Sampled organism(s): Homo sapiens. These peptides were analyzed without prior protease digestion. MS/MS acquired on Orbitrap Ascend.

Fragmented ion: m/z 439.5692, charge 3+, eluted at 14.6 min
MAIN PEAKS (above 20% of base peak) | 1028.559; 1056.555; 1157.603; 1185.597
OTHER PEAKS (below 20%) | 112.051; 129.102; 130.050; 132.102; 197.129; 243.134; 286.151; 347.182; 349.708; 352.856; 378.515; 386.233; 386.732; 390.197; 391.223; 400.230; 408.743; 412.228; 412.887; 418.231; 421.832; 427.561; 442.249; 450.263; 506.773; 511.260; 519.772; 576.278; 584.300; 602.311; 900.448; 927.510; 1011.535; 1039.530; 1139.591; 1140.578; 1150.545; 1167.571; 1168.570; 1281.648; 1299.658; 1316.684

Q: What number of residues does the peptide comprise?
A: 10 amino acid residues.

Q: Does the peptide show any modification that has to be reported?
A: No.

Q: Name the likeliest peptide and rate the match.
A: {"REKQRTQEEL": "99%"}

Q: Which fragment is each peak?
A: y1 = 132.102, y2-H2O = 243.134, b2 = 286.151, b5^2 = 349.708, b6-H2O^2 = 391.223, b6^2 = 400.230, b8-H2O^2 = 519.772, b9-H2O^2 = 584.300, b7 = 927.510, a8 = 1028.559, b8-NH3 = 1039.530, b8 = 1056.555, a9 = 1157.603, b9-NH3 = 1168.570, b9 = 1185.597, precursor = 1316.684